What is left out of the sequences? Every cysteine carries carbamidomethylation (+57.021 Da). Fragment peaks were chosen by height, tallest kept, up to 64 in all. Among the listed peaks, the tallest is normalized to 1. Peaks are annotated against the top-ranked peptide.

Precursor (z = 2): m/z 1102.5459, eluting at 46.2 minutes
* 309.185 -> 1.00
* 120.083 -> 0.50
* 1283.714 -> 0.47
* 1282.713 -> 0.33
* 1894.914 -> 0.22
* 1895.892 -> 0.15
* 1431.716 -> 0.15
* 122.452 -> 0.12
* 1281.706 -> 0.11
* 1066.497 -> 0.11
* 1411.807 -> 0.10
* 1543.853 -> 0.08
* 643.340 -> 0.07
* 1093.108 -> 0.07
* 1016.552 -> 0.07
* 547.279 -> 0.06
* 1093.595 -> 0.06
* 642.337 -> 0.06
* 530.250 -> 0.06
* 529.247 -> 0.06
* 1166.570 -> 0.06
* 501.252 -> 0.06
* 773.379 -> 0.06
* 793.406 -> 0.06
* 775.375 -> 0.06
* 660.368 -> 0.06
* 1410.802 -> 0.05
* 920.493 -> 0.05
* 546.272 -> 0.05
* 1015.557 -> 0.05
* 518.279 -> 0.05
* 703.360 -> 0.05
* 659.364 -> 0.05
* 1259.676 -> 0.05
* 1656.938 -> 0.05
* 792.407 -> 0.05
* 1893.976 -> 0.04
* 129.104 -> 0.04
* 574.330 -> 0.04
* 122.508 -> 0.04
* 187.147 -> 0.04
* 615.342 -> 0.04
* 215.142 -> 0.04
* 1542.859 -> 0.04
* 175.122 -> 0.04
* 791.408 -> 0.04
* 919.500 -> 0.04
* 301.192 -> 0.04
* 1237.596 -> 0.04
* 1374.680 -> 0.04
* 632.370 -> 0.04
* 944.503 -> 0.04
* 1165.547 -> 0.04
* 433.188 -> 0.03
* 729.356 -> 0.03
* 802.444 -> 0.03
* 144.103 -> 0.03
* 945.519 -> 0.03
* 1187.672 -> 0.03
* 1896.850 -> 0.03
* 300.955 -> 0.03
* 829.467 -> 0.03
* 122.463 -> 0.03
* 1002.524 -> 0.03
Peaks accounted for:
y5	574.33
y6 +E	703.36
y7 +V	802.44
y9 +AE	1002.52
y12 +GVT	1259.68
y13 +N[Deamidated]	1374.68
y14 +G	1431.72
b8	773.38
y1-H2O	129.10
Peptide call: ASGIEESVGN[Deamidated]GVTAEVEGQEIK - 0.85; none of these - 0.15
PTMs: deamidation on N10
Explained intensity: 8%
Bonds covered: 7 of 21
From protein: Cd(2+)-exporting ATPase (cadA, A0A7Z8CZW0)
Protein positions: 361-382
Taxon: Carnobacterium divergens
Observed mass: 2203.077 Da

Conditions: Recorded for this sample: material: bacterial cells; medium: meat simulation medium; time: exponential growth phase. Enzyme used for proteolysis: trypsin. Mass spectrometer: Q Exactive HF-X. Fragmentation method: HCD.